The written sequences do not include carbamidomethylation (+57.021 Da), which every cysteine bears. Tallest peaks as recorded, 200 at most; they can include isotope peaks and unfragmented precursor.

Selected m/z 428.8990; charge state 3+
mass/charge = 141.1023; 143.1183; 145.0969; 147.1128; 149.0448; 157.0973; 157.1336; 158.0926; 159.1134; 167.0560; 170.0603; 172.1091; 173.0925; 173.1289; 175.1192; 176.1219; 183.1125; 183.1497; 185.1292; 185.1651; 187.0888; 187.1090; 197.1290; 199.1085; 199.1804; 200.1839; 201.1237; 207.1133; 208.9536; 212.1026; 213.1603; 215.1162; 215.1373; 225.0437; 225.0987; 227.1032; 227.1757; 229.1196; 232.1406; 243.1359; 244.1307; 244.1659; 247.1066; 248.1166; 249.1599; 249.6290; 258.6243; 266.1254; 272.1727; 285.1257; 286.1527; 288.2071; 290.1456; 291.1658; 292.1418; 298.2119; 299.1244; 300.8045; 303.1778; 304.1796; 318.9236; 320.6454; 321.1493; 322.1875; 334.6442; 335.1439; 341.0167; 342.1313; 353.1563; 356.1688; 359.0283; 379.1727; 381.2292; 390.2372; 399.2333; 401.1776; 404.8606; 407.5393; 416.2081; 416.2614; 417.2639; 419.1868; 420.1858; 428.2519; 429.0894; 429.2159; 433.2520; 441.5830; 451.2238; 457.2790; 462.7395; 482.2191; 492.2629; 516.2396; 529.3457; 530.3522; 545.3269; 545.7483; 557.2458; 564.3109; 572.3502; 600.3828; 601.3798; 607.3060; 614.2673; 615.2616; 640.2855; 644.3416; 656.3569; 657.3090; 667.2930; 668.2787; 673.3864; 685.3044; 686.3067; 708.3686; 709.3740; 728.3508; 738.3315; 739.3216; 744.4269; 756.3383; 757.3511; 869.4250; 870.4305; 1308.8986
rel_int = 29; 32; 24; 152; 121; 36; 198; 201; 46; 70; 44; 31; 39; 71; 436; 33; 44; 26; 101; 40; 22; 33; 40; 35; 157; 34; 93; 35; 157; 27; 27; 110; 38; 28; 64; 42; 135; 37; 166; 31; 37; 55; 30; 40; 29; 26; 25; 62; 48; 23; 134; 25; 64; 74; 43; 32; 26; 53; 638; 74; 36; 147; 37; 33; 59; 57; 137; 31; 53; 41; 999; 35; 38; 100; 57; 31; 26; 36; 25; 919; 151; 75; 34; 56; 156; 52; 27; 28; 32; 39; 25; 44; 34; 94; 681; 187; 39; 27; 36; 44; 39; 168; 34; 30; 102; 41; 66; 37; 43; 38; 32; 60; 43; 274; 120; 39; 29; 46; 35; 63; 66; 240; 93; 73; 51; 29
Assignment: GAHSFNAALLAGR
Estimated probability: 99%
Modified residues: none | Chemical formula: C56H89N19O16 | Error: +1.3 ppm | Share of listed intensity explained: 54% | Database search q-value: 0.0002 | Precursor neutral mass: 1283.675 Da
Ions assigned: internal-AL-CO = 157.1336, y1-NH3 = 158.0926, y1 = 175.1192, y1 M+1 = 176.1219, internal-AL = 185.1292, internal-LL-CO = 199.1804, internal-LL-CO M+1 = 200.1839, y2-NH3 = 215.1162, internal-HS = 225.0987, internal-LL = 227.1757, y2 = 232.1406, b3-H2O = 248.1166, b3 = 266.1254, y3-NH3 = 286.1527, internal-ALL = 298.2119, b6-NH3(2+) = 299.1244, y3 = 303.1778, y3 M+1 = 304.1796, b7-NH3(2+) = 334.6442, b4 = 353.1563, y4-NH3 = 399.2333, y4 = 416.2614, y4 M+1 = 417.2639, internal-SFNA = 420.1858, b5-H2O = 482.2191, y5 = 529.3457, y5 M+1 = 530.3522, y6 = 600.3828, b6 = 614.2673, a7 = 657.3090, b7-H2O = 667.2930, b7-NH3 = 668.2787, b7 = 685.3044, b7 M+1 = 686.3067, a8 = 728.3508, b8-H2O = 738.3315, b8-NH3 = 739.3216, b8 = 756.3383, b9 = 869.4250, b9 M+1 = 870.4305

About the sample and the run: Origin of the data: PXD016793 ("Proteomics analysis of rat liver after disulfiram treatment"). The sample was taken from Rattus norvegicus. Sample conditions: strain: Sprague-Dawley; material: liver; treatment: none (standard diet alone); dose: 0 mg/kg body weight; medium: standard diet; time: 12 weeks. Digested with trypsin. The fragmentation method was HCD, and the measurements were made on Q Exactive.